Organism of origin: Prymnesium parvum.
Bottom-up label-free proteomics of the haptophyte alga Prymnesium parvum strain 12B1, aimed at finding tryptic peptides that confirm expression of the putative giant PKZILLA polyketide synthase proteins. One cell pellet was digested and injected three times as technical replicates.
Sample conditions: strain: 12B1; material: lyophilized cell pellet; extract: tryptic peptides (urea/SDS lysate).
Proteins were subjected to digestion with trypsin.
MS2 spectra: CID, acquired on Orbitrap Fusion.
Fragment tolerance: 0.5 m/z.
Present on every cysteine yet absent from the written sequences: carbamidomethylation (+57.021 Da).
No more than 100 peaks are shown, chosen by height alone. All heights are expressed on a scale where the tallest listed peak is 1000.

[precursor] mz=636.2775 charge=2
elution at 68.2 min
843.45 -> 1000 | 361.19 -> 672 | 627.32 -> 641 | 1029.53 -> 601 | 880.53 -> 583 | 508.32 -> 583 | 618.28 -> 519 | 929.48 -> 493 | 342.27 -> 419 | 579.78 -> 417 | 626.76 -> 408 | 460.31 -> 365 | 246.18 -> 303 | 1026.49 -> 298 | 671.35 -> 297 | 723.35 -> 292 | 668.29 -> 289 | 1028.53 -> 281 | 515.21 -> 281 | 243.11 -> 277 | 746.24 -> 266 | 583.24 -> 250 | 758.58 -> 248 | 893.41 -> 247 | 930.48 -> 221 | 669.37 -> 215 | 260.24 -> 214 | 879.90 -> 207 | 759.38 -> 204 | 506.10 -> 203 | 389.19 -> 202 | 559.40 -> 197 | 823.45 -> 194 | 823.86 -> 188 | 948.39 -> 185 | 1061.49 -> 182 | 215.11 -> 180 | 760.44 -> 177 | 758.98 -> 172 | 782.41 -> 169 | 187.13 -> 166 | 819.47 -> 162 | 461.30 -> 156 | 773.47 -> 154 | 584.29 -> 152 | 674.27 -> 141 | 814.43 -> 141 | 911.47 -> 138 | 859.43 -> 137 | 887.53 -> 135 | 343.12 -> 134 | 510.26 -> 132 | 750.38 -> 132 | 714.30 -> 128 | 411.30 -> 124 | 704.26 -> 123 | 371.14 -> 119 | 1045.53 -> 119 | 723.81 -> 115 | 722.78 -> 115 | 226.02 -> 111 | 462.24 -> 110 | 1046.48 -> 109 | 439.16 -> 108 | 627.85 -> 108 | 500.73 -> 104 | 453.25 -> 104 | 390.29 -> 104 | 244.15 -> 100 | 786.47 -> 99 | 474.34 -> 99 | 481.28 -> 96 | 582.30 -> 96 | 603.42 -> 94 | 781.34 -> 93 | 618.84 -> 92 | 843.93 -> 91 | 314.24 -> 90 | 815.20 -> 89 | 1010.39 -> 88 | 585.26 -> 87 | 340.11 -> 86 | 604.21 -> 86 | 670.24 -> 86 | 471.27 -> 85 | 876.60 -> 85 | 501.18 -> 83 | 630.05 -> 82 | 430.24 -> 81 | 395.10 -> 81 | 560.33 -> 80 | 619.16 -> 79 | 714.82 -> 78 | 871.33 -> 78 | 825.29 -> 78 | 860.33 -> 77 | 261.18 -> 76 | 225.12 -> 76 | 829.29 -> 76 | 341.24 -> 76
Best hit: EIGEGDYFGER [0.99]
Modifications: none
Elemental formula: C55H78N14O21
Matched intensity: 27%
Bond coverage: 6 of 10
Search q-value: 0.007
Protein: cGMP-dependent protein kinase (AB1Y20_008845, A0AB34IRN6)
Organism: Prymnesium parvum
Observed mass: 1270.540 Da
Residues whose order the peaks leave open: E1-I2, G3-E4, G9-R11
Fragment annotation: 843.45 is y7, 361.19 is y3, 627.32 is prec-H2O++, 1029.53 is y9, 508.32 is y4, 671.35 is y5, 243.11 is b2, 583.24 is b6-H2O, 893.41 is b8-H2O, 215.11 is a2, 911.47 is b8, 411.30 is b4-H2O, 786.47 is y6, 825.29 is y7-H2O, 225.12 is b2-H2O